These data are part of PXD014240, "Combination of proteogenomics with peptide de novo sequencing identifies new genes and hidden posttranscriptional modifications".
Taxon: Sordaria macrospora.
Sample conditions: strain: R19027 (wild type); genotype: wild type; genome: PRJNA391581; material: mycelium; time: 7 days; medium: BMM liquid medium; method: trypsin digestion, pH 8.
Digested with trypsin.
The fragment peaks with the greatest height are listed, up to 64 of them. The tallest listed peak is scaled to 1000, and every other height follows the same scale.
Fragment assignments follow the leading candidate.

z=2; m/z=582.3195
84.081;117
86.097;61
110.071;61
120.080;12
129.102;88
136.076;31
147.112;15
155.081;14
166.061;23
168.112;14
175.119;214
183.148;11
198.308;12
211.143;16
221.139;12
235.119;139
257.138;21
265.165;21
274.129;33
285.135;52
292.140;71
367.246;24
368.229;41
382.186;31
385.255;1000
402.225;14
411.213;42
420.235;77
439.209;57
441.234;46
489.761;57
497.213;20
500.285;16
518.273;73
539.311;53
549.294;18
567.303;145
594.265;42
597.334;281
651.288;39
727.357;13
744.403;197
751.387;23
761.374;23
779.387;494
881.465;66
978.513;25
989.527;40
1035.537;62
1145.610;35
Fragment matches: y1 (175.119); y3 (385.255); y4 (500.285); y5 (597.334); y6 (744.403); y7 (881.465); y7²⁺ (441.234); y8 (978.513); y8²⁺ (489.761); y9 (1035.537); y9²⁺ (518.273); b4 (420.235); b5 (567.303); b7 (779.387); b9 (989.527); y3-H2O (367.246); y3-NH3 (368.229); b2-H2O (168.112); b3-H2O (265.165); b4-H2O (402.225); b5-H2O (549.294); b7-H2O (761.374); a5 (539.311); a7 (751.387); int GP (155.081); int PL-CO (183.148); int PL (211.143); int PH (235.119); int HF-CO (257.138); int HF (285.135); int GPH (292.140); int PHF (382.186); int GPHF (439.209); int HFPD (497.213); int PHFPD (594.265); immonium K-NH3 (84.081); immonium L/I (86.097); immonium H (110.071); immonium F (120.080)
Call: KGPHFPDPLR
Confidence in the match: very strong
Chemical formula: C54H82N16O13 | Theoretical neutral mass: 1162.6247 Da | Share of listed intensity explained: 92% | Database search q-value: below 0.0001 | From protein: Uroporphyrinogen decarboxylase (SMACR_04821, A0A8S8ZYJ6) | Residues: 129-138 | Protein's organism: Sordaria macrospora | Order not fixed by the main ion series: P8-L9